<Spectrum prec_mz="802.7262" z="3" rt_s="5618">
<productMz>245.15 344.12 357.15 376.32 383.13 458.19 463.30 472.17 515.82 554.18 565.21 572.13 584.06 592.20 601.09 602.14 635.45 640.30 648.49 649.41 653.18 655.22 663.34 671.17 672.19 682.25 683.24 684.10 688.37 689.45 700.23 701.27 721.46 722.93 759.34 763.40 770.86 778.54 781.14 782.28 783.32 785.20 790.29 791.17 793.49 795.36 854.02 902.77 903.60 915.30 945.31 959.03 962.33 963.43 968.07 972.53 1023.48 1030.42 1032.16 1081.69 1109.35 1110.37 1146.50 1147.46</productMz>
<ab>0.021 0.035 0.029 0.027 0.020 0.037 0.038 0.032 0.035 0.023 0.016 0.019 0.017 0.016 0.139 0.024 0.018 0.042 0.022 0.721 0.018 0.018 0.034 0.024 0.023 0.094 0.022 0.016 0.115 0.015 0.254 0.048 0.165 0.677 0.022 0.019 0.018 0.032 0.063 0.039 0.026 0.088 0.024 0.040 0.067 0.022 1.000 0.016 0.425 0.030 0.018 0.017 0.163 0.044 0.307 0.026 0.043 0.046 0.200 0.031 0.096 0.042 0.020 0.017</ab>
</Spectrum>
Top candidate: DEVQEVVYFPAVDHDAESK(tmt)
Estimated confidence: 0.99
Error: -0.9 ppm
Matched intensity: 83%
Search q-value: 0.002
Protein: Secernin-1 (Scrn1, Q9CZC8)
Location: 33-51
Taxon: Mus musculus
Observed mass: 2405.157 Da
Stretches of unproven order: D1-E2, V7-Y8, P10-V12, H14-D15, A16-E17
Matched peaks:
344.12 → b3
376.32 → y1
458.19 → y6++
463.30 → y2
472.17 → b4
515.82 → y7++
601.09 → b5
602.14 → b5 isotope
649.41 → y10++
663.34 → y4
682.25 → b6-H2O
688.37 → y16+++
700.23 → b6
701.27 → b6 isotope
721.46 → y17+++
722.93 → y11++
854.02 → y13++
903.60 → y14++
915.30 → y6
962.33 → b8
968.07 → y15++
972.53 → b17++
1030.42 → y7
1032.16 → y16++
1081.69 → y17++
1109.35 → b9
1110.37 → b9 isotope

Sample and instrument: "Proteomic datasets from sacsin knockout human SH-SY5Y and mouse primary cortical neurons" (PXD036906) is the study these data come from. organism=Mus musculus. Cleaved with trypsin. Fragmentation by CID. Fragment m/z values are accurate only to about 0.5.